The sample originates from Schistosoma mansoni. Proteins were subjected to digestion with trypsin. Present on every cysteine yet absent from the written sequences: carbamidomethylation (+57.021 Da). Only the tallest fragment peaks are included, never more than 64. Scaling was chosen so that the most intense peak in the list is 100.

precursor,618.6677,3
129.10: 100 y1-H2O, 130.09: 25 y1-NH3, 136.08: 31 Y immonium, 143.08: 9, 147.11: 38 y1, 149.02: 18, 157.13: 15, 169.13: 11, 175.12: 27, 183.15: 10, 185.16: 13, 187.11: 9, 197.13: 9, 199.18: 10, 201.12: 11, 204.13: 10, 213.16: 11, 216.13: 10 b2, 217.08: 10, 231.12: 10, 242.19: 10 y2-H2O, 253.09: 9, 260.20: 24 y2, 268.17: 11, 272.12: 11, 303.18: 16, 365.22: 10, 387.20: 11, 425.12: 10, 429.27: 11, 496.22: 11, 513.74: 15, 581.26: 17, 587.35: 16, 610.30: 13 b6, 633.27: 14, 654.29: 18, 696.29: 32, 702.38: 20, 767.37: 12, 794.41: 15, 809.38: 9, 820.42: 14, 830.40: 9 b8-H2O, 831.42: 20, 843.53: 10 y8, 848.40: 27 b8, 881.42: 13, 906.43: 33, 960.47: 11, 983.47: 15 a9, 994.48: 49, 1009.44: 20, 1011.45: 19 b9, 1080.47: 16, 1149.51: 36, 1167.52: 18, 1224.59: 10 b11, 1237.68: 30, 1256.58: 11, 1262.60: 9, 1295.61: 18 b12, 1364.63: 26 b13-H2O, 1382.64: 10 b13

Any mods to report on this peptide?
No modifications to list.

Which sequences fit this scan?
{"SKHDAATHYVNASLVLK": "99%"}

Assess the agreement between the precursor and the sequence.
With a calculated m/z of 618.6671, the error comes to +0.9 ppm.